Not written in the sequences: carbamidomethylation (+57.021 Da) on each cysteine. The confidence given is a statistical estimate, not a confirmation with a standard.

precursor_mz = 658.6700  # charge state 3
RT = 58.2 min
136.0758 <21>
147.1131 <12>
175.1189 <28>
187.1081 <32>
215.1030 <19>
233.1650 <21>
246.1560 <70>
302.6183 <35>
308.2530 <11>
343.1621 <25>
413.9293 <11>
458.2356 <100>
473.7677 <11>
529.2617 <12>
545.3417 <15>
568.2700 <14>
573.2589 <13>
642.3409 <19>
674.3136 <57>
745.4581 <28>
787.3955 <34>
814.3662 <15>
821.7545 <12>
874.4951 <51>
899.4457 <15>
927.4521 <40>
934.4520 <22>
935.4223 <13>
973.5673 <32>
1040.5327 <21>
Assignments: 175.1189 is y1 +R, 246.1560 is y2 +A, 458.2356 is y4 +PD, 573.2589 is y5 +D, 674.3136 is y6 +T, 787.3955 is y7 +L, 934.4520 is y8 +F, 814.3662 is b8, 927.4521 is b9 +I, 1040.5327 is b10 +L, 642.3409 is b12-NH3++
Sequence: ANNVKGDDILFLTDPDAR 99%
Modified residues: none; Chemical formula: C85H136N24O30; Theoretical neutral mass: 1972.9854 Da; Backbone bonds with an ion: 9 of 17; From protein: Thioredoxin peroxidase (ASPBRDRAFT_590302, A0A1L9UKP1); Residues: 100-117; Precursor neutral mass: 1972.988 Da
Likely also present: DVQVETVTGVLR/2 at m/z 658.36, with 215.1030 is b2, 343.1621 is b3, 545.3417 is y5, 745.4581 is y7, 874.4951 is y8, 973.5673 is y9

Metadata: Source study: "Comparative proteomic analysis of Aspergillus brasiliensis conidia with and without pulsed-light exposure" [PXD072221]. The specimen is from Aspergillus brasiliensis CBS 101740. Sample details: strain: CBS 101740; material: conidia; treatment: pulsed light; dose: 1.24 J/cm2. Protease for the digest: trypsin. The mass spectrometer used for acquisition was Q Exactive HF.